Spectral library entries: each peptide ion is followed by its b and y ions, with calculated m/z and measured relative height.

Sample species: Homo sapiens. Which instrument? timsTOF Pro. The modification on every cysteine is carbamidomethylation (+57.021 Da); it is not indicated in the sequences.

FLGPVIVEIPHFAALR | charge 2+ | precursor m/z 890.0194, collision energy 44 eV
[261.16, 56] b2+
[318.18, 64] b3+
[359.24, 47] y3+
[415.23, 43] b4+
[430.28, 49] y4+
[514.30, 65] b5+
[577.35, 22] y5+
[627.39, 63] b6+
[714.40, 42] y6+
[726.45, 82] b7+
[811.46, 100] y7+
[855.50, 39] b8+
[924.54, 64] y8+
[968.58, 43] b9+
[1053.58, 66] y9+
[1152.65, 46] y10+
[1265.74, 9] y11+

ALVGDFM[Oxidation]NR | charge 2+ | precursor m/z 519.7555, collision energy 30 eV
[436.20, 30] y3+
[583.27, 8] y4+
[603.31, 13] b6+
[698.29, 11] y5+
[755.31, 100] y6+
[854.38, 38] y7+
[967.47, 8] y8+

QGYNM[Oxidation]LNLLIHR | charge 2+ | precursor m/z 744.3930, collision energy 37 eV
[312.18, 73] y2+
[425.26, 61] y3+
[463.19, 81] b4+
[538.35, 100] y4+
[610.23, 72] b5+
[651.43, 54] y5+
[765.47, 84] y6+
[878.56, 15] y7+
[1139.64, 55] y9+
[1313.67, 61] b11+

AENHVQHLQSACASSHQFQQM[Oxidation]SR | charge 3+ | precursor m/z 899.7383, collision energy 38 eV
[452.19, 87] b4+
[551.26, 91] b5+
[679.32, 100] b6+
[741.81, 75] y12++
[812.37, 54] y6+
[816.37, 15] b7+
[929.46, 33] b8+
[940.43, 64] y7+
[941.42, 73] y16++
[1009.95, 70] y17++
[1057.52, 16] b9+
[1073.98, 87] y18++
[1077.49, 90] y8+

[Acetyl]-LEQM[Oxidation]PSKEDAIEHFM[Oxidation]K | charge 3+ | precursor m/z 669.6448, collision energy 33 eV
[285.14, 100] b2+
[294.15, 49] y2+
[354.16, 58] y5++
[413.20, 48] b3+
[441.22, 53] y3+
[446.22, 52] y7++
[560.24, 30] b4+
[578.28, 84] y4+
[594.27, 40] b10++
[632.31, 56] y10++
[707.32, 50] y5+
[715.33, 11] b12++
[724.35, 87] y12++
[797.87, 48] y13++
[820.40, 72] y6+
[861.89, 97] y14++
[891.44, 63] y7+
[926.42, 50] y15++
[1006.47, 38] y8+
[1135.51, 21] y9+
[1187.52, 35] b10+

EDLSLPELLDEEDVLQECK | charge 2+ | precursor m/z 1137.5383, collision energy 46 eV
[245.08, 56] b2+
[307.14, 56] y2+
[358.16, 41] b3+
[436.19, 63] y3+
[445.19, 22] b4+
[558.28, 68] b5+
[564.24, 69] y4+
[655.33, 29] b6+
[677.33, 36] y5+
[776.40, 53] y6+
[784.37, 20] b7+
[891.42, 16] y7+
[897.46, 100] b8+
[1010.54, 52] b9+
[1020.47, 22] y8+
[1125.57, 16] b10+
[1149.51, 29] y9+
[1264.54, 34] y10+
[1383.65, 37] b12+
[1490.70, 7] y12+
[1498.68, 7] b13+

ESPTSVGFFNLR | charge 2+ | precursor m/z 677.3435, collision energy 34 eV
[217.08, 20] b2+
[288.20, 15] y2+
[402.25, 18] y3+
[415.18, 27] b4+
[502.21, 9] b5+
[549.31, 19] y4+
[601.28, 9] b6+
[696.38, 23] y5+
[753.40, 100] y6+
[852.47, 29] y7+
[939.50, 34] y8+
[1040.55, 13] y9+
[1137.61, 23] y10+

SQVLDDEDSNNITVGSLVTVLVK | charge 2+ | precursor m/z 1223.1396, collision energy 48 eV
[216.10, 29] b2+
[246.18, 30] y2+
[315.17, 33] b3+
[359.27, 60] y3+
[428.25, 39] b4+
[458.33, 19] y4+
[543.28, 23] b5+
[559.38, 45] y5+
[658.30, 39] b6+
[658.45, 46] y6+
[771.53, 28] y7+
[787.35, 22] b7+
[858.57, 6] y8+
[902.37, 22] b8+
[915.59, 100] y9+
[989.41, 23] b9+
[1014.66, 35] y10+
[1103.45, 30] b10+
[1115.70, 23] y11+
[1217.49, 27] b11+
[1228.79, 17] y12+
[1330.58, 17] b12+
[1431.62, 23] b13+
[1530.69, 15] b14+

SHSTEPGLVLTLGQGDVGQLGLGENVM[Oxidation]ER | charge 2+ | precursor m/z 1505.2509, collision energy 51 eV
[542.22, 59] b5+
[664.31, 66] y5+
[696.29, 100] b7+
[908.45, 15] b9+
[963.46, 52] y8+
[1122.58, 15] b11+
[1133.56, 41] y10+
[1235.66, 67] b12+
[1261.62, 16] y11+
[1592.79, 67] b16+

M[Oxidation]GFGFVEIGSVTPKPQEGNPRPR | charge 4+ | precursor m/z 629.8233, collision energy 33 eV
[272.17, 56] y2+
[352.13, 78] b3+
[409.15, 77] b4+
[525.33, 46] y4+
[525.78, 100] y9++
[556.22, 83] b5+
[638.35, 28] y11++
[696.39, 11] y6+
[781.92, 56] y14++
[784.33, 48] b7+
[810.43, 73] y15++
[866.98, 56] y16++
[931.50, 75] y17++
[1050.54, 25] y9+

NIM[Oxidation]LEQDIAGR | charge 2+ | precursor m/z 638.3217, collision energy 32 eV
[303.18, 18] y3+
[375.17, 72] b3+
[416.26, 25] y4+
[531.29, 43] y5+
[617.30, 17] b5+
[659.35, 50] y6+
[788.39, 100] y7+
[901.47, 42] y8+
[1048.51, 17] y9+

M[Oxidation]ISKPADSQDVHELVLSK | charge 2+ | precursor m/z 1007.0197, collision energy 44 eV
[261.13, 75] b2+
[347.23, 52] y3+
[348.16, 99] b3+
[446.30, 69] y4+
[476.25, 71] b4+
[559.38, 89] y5+
[644.34, 100] b6+
[688.42, 69] y6+
[759.37, 64] b7+
[825.48, 56] y7+
[846.40, 45] b8+
[924.55, 80] y8+
[1254.67, 65] y11+
[1369.70, 54] y12+
[1537.79, 12] y14+